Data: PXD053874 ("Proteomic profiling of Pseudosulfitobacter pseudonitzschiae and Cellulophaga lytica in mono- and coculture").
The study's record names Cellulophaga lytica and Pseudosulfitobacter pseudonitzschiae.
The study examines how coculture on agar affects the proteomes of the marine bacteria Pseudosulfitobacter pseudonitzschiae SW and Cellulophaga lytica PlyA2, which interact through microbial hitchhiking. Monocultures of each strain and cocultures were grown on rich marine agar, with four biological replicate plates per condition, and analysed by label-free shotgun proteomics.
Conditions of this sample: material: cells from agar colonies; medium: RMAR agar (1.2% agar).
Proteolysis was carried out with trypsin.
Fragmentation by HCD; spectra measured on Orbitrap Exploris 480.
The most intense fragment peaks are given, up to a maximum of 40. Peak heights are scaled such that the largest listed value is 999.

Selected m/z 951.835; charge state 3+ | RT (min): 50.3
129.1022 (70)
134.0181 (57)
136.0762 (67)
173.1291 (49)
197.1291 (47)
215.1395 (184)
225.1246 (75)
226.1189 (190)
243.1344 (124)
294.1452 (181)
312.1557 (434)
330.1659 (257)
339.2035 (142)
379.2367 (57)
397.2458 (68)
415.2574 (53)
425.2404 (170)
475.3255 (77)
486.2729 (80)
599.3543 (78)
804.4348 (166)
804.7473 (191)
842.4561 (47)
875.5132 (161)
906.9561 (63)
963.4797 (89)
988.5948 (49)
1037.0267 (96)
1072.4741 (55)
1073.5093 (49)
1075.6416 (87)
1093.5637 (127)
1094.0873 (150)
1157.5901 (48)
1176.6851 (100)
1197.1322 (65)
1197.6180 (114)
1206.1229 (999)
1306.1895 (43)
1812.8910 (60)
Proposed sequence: ELSIPQLFLNEDDYTSLASELSLKK
Match probability: 0.99
Modifications: none
Chemical formula: C128H205N29O44
Intensity explained: 78%
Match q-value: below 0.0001
Observed mass: 2852.483 Da
Order not fixed by the main ion series: E1-L2, N10-Y14, A18-L21, S22-K25
Peak identities:
y(1)-H2O: 129.1022
imm Y: 136.0762
a(2): 215.1395
b(2)-H2O: 225.1246
internal-PQ: 226.1189
b(2): 243.1344
b(3)-H2O: 312.1557
b(3): 330.1659
internal-IPQ: 339.2035
b(4)-H2O: 425.2404
y(4): 475.3255
internal-PQLF: 486.2729
internal-PQLFL: 599.3543
y(8): 875.5132
y(16)^2+: 906.9561
y(17)^2+: 963.4797
y(9): 988.5948
y(18)^2+: 1037.0267
y(10): 1075.6416
y(19)^2+: 1093.5637
y(20)^2+: 1157.5901
y(11): 1176.6851
y(21)-H2O^2+: 1197.1322
y(21)-NH3^2+: 1197.6180
y(21)^2+: 1206.1229
y(23)^2+: 1306.1895
y(16): 1812.8910